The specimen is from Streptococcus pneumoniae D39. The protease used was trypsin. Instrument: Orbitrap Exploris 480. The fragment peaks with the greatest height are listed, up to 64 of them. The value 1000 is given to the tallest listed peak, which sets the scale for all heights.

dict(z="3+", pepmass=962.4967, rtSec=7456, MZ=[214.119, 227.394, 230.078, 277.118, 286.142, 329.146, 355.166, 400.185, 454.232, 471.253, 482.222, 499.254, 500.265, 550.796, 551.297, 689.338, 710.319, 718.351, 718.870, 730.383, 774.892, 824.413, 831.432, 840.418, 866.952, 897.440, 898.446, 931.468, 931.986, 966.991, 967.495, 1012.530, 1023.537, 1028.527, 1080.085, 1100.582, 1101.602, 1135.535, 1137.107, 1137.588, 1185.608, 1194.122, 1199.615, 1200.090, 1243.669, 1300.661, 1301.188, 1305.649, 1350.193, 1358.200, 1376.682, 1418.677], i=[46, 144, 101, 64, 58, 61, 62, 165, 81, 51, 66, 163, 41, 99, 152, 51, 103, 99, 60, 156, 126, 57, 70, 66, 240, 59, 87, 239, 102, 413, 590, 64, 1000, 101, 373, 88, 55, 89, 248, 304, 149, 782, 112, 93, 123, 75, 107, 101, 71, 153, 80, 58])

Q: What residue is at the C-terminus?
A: The residue is arginine (R).

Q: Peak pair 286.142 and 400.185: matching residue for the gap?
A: For a gap of 114.043, the match is asparagine (N), with residue mass 114.043.

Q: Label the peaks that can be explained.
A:
ion	m/z
NV internal	214.119
DN internal	230.078
b3	286.142
VDN internal	329.146
b4	400.185
b5-NH3	482.222
b5	499.254
y9 2+	550.796
b7-NH3	710.319
y12 2+	718.351
y6	730.383
y13 2+	774.892
y14 2+	831.432
b8	840.418
y15 2+	866.952
y16 2+	931.468
y17 2+	966.991
y17 2+ isotope	967.495
b19-NH3 2+	1012.530
y18 2+	1023.537
y19 2+	1080.085
y9	1100.582
y20 2+	1137.107
y21-NH3 2+	1185.608
y21 2+	1194.122
y22 2+	1243.669
y23 2+	1300.661
y24 2+	1358.200
y12-NH3	1418.677

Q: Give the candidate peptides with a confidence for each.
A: AVDNVNNIIAEAIIGYDVRDQQAIDR, probability 99%

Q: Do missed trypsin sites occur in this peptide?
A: 1 altogether: after R19.

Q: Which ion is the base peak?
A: The peak at m/z 1023.537 is y18 2+: the last 18 residues (IAEAIIGYDVRDQQAIDR), charge 2+.